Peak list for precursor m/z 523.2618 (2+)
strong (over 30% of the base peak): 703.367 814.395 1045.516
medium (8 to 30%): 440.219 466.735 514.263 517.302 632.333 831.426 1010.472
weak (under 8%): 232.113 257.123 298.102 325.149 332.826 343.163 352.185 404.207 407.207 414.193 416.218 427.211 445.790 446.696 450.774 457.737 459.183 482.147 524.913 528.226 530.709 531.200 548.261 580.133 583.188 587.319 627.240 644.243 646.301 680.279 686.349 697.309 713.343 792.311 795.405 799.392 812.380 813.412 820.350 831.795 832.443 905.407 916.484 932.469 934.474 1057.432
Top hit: (+42.01)-ATQADDVKR
How sure: very high, 99%
Chemical formula: C42H72N14O17; Precursor mass error: -10.5 ppm; Cleavages seen: 6 of 8; Source protein: O-methyltransferase (PDIGIT_LOCUS7269, A0A9W4UE31); Organism: Periconia digitata; Precursor neutral mass: 1044.509 Da; Residues the ladder does not order: V7-R9
Peak identities: 1045.52 -> precursor+, 703.37 -> y6+, 814.40 -> y7-NH3+, 632.33 -> y5+, 517.30 -> y4+, 831.43 -> y7+, 466.74 -> y8++, 514.26 -> precursor-H2O++, 932.47 -> y8+, 813.41 -> y7-H2O+, 644.24 -> b6+, 457.74 -> y8-H2O++, 427.21 -> b8-H2O++, 416.22 -> y7++, 407.21 -> y7-H2O++, 352.19 -> y6++, 343.16 -> b3+, 414.19 -> b4+, 325.15 -> b3-H2O+, 686.35 -> y6-NH3+

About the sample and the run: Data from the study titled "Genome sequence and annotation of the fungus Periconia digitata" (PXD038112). Organism: Periconia digitata. Conditions of this sample: strain: Y3 (CNCM I-4278); material: mycelium. Digestion of the proteins employed trypsin. Data acquired on timsTOF Pro.